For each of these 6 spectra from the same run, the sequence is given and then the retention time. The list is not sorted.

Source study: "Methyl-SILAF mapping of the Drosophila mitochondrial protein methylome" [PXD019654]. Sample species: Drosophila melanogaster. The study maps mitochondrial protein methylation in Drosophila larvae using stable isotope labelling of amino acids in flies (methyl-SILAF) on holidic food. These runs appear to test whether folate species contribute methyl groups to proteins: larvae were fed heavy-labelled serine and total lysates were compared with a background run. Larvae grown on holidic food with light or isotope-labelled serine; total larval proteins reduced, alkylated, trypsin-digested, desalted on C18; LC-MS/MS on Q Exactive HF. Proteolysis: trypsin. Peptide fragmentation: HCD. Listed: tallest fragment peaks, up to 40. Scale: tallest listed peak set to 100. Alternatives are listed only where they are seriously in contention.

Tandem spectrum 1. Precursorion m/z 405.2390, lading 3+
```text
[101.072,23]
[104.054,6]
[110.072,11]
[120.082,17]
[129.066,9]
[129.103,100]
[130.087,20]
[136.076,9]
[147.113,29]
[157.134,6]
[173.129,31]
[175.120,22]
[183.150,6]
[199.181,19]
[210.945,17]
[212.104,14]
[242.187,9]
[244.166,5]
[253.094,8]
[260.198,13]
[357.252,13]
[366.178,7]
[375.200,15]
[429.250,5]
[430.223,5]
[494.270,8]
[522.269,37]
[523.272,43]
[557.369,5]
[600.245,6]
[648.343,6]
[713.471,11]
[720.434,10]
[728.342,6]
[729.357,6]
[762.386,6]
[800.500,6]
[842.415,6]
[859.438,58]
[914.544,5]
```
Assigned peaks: y1 +K 147.113 | y2 +L 260.198 | y5 +MQE 648.343 | y6 +N 762.386 | y7 +P 859.438 | y7++ 430.223 | y8++ +K 494.270 | y1-H2O 129.103 | y1-NH3 130.087 | y2-H2O 242.187 | y7-NH3 842.415 | a2 199.181 | int(PNMQE) 600.245 | Imm-Q 101.072 | Imm-M 104.054
Candidates:
  LIKPNMQELK: 99%
tR = 77.3 min

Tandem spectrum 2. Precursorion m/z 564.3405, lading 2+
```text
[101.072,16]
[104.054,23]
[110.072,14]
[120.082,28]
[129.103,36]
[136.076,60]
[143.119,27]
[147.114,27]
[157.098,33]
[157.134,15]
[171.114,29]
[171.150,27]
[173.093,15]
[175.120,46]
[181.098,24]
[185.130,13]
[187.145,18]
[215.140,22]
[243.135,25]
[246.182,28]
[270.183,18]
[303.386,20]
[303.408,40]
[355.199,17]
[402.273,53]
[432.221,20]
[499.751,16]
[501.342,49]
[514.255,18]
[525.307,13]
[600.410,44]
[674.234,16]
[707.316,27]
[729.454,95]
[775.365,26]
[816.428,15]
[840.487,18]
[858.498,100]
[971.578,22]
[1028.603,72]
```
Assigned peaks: y1 +K 147.114 | y2 +V 246.182 | y4 +GV 402.273 | y5 +V 501.342 | y6 +V 600.410 | y7 +E 729.454 | y8 +E 858.498 | y9 +L 971.578 | y10 +G 1028.603 | b2 +VG 157.098 | b3 +L 270.183 | y8-H2O 840.487 | a2 129.103 | int(GL-CO) 143.119 | int(GL) 171.114 | int(LE-CO) 215.140 | int(LE) 243.135
Candidates:
  VGLEEVVGVVK: 99%
tR = 107.6 min

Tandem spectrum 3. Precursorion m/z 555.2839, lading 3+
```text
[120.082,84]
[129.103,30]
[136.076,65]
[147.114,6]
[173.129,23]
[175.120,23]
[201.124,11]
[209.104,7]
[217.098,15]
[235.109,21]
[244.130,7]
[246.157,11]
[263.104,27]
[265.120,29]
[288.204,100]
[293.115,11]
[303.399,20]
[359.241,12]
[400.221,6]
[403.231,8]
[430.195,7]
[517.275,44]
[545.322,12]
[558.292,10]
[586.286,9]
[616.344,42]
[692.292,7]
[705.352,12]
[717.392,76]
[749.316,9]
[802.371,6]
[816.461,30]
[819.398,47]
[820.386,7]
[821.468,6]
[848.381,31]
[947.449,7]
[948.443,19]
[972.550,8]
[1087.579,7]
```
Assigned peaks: y1 +R 175.120 | y2 +I 288.204 | y3 +D 403.231 | y4 +N 517.275 | y5 +V 616.344 | y6 +T 717.392 | y7 +V 816.461 | y9 +GV 972.550 | y10 +D 1087.579 | b2 +FD 263.104 | b6 692.292 | b7 +G 749.316 | b8 +V 848.381 | b9 +V 947.449 | y7-NH3++ 400.221 | a2 235.109 | a8 820.386 | int(VT-CO) 173.129 | int(VT) 201.124 | int(DK) 244.130 | int(DADK) 430.195 | Imm-F 120.082
Candidates:
  FDADKDGVVTVNDIR: 99%
tR = 85.8 min

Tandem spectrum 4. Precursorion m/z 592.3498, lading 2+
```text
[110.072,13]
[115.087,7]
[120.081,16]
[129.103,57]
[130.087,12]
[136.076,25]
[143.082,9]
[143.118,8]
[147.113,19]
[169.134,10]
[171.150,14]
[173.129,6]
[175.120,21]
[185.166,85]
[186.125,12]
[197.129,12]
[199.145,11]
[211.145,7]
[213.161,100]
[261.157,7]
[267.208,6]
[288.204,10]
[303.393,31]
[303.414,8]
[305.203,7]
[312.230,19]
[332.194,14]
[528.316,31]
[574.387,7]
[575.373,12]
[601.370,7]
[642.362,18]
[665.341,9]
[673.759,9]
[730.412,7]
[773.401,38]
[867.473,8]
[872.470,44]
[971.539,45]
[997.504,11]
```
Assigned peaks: y1 +K 147.113 | y2 +N 261.157 | y3 +A 332.194 | y5 +PV 528.316 | y6 +N 642.362 | y7 +M 773.401 | y8 +V 872.470 | y9 +V 971.539 | b2 +VL 213.161 | b3 +V 312.230 | y1-H2O 129.103 | y1-NH3 130.087 | a2 185.166 | int(PV-CO) 169.134 | int(VV-CO) 171.150 | int(PV) 197.129 | int(VV) 199.145
Candidates:
  VLVVMNPVANK: 99%
tR = 91.8 min

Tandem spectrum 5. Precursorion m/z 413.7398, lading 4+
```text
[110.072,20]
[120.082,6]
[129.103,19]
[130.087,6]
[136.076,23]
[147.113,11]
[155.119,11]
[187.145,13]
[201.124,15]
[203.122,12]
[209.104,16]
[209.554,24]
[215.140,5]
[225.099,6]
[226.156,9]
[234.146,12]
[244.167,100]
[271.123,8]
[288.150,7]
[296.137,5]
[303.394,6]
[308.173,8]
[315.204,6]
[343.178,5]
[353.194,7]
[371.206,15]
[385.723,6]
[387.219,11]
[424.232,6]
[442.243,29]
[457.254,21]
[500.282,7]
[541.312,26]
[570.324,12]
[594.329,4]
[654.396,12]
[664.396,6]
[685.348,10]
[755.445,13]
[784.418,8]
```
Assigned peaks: y1 +K 147.113 | y2 +S 234.146 | y3 +H 371.206 | y4 +A 442.243 | y5 +V 541.312 | y6 +L 654.396 | y7 +T 755.445 | b3 +VMR 387.219 | b7 784.418 | y1-H2O 129.103 | y1-NH3 130.087 | y3-H2O 353.194 | y4-H2O 424.232 | a2 203.122 | int(AHS) 296.137 | int(VAH) 308.173 | Imm-H 110.072
Candidates:
  VMRPGKDITLVAHSK: 99%
tR = 65.3 min

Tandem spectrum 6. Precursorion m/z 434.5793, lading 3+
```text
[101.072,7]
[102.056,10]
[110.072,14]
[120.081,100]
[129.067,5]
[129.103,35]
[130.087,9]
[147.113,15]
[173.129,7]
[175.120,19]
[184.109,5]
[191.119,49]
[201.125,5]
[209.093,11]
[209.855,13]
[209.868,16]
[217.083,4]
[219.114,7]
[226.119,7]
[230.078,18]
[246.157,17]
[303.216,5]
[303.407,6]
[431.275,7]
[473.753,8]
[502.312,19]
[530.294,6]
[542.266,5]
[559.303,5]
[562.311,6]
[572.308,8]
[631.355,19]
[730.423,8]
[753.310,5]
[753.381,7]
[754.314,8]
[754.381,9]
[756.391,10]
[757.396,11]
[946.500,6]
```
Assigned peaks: y1 +R 175.120 | y2 +K 303.216 | y3 +Q 431.275 | y4 +A 502.312 | y5 +E 631.355 | y6 +V 730.423 | y8 +SE 946.500 | y8++ 473.753 | y9++ +L 530.294 | b5 572.308 | b2-NH3 226.119 | Imm-Q 101.072 | Imm-E 102.056
Candidates:
  NKLSEVEAQKR: 99%
tR = 48.4 min